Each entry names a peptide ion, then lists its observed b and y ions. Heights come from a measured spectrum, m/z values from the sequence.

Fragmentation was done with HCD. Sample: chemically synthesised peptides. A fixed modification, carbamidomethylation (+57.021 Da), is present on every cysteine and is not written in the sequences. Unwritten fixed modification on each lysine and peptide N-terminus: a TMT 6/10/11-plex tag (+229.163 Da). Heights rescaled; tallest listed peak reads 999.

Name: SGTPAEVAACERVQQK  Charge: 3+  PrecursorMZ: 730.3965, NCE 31
317.202=200 <b1>;
374.224=110 <b2>;
376.276=270 <y1>;
444.285=380 <y5++>;
475.271=609 <b3>;
504.334=160 <y2>;
508.806=60 <y6++>;
588.821=50 <y7++>;
624.340=80 <y8++>;
632.393=210 <y3>;
643.361=110 <b5>;
659.859=80 <y9++>;
709.393=639 <y10++>;
772.404=470 <b6>;
773.914=70 <y11++>;
779.398=50 <b13++>;
809.433=50 <y12++>;
843.428=60 <b14++>;
857.959=999 <y13++>;
871.472=140 <b7>;
907.457=110 <b15++>;
908.483=140 <y14++>;
936.994=270 <y15++>;
942.509=160 <b8>;
1013.547=130 <b9>;
1173.577=50 <b10>;
1176.636=30 <y7>;
1247.673=30 <y8>;
1557.789=30 <b13>

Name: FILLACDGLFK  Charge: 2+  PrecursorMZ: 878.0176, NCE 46
376.276=180 <y1>;
377.239=999 <b1>;
490.323=599 <b2>;
523.344=150 <y2>;
603.407=360 <b3>;
636.428=20 <y3>;
693.450=100 <y4>;
716.491=110 <b4>;
787.528=30 <b5>;
808.477=20 <y5>;
968.507=10 <y6>;
1039.544=10 <y7>;
1062.586=20 <b7>

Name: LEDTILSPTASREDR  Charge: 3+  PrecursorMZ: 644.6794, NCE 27
175.119=999 <y1>;
288.148=10 <y4++>;
290.146=200 <y2>;
331.664=20 <y5++>;
343.254=60 <b1>;
367.183=30 <y6++>;
419.188=30 <y3>;
466.233=170 <y8++>;
472.297=40 <b2>;
509.749=130 <y9++>;
566.291=70 <y10++>;
587.324=320 <b3>;
622.833=30 <y11++>;
673.357=559 <y12++>;
688.371=140 <b4>;
730.871=50 <y13++>;
795.392=90 <y14++>;
801.456=210 <b5>;
821.946=140 <b13++>;
879.460=969 <b14++>;
914.540=40 <b6>;
931.459=50 <y8>;
1001.572=50 <b7>;
1018.491=20 <y9>

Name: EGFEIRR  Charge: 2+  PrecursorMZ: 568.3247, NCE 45
175.119=999 <y1>;
331.220=140 <y2>;
359.213=170 <b1>;
416.234=160 <b2>;
444.304=20 <y3>;
481.269=20 <b6++>;
563.303=310 <b3>;
692.345=539 <b4>;
777.437=80 <y6>;
805.429=100 <b5>

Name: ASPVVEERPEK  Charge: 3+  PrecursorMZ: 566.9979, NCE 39
301.207=220 <b1>;
301.689=180 <y3++>;
376.276=270 <y1>;
379.740=280 <y4++>;
388.239=310 <b2>;
444.261=999 <y5++>;
485.292=10 <b3>;
505.318=80 <y2>;
508.782=20 <y6++>;
549.311=270 <b8++>;
558.317=50 <y7++>;
584.361=410 <b4>;
602.371=649 <y3>;
607.851=20 <y8++>;
656.377=260 <y9++>;
662.359=60 <b10++>;
683.429=220 <b5>;
699.893=220 <y10++>;
758.472=10 <y4>;
812.472=260 <b6>;
941.514=50 <b7>;
1115.626=10 <y7>;
1311.747=10 <y9>

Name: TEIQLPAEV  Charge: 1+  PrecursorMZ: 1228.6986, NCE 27
331.218=20 <b1>;
415.219=50 <y4>;
460.260=80 <b2>;
528.303=20 <y5>;
573.345=130 <b3>;
701.403=460 <b4>;
814.487=999 <b5>;
911.540=20 <b6>;
982.577=60 <b7>;
1111.620=130 <b8>

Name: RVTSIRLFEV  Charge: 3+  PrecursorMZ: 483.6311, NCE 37
118.086=999 <y1>;
193.639=764 <b1++>;
247.129=59 <y2>;
293.697=117 <b3++>;
337.213=352 <b4++>;
393.755=352 <b5++>;
471.806=352 <b6++>;
528.348=117 <b7++>;
601.882=117 <b8++>;
663.382=235 <y5>;
666.404=235 <b9++>;
776.466=176 <y6>;
786.503=117 <b5>;
863.499=352 <y7>;
964.546=235 <y8>;
1063.615=176 <y9>

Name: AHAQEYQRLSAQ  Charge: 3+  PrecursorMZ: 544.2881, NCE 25
147.076=619 <y1>;
218.114=260 <y2>;
219.637=110 <b2++>;
255.155=90 <b3++>;
301.207=30 <b1>;
305.146=60 <y3>;
319.185=739 <b4++>;
351.698=10 <y6++>;
383.706=789 <b5++>;
418.230=30 <y4>;
433.230=50 <y7++>;
438.266=350 <b2>;
465.238=190 <b6++>;
497.751=10 <y8++>;
509.303=260 <b3>;
561.781=60 <y9++>;
574.331=140 <y5>;
597.299=50 <y10++>;
607.317=150 <b8++>;
637.362=50 <b4>;
663.859=160 <b9++>;
702.389=220 <y6>;
707.375=460 <b10++>;
742.894=999 <b11++>;
766.405=60 <b5>;
865.453=280 <y7>;
929.468=10 <b6>;
994.495=270 <y8>;
1122.554=30 <y9>;
1193.591=10 <y10>

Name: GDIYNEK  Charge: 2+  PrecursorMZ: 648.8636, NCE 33
287.192=100 <b1>;
376.276=649 <y1>;
402.219=999 <b2>;
505.318=230 <y2>;
515.303=330 <b3>;
619.361=280 <y3>;
678.366=170 <b4>;
782.425=330 <y4>;
792.409=100 <b5>;
895.509=380 <y5>;
921.452=230 <b6>;
1010.536=120 <y6>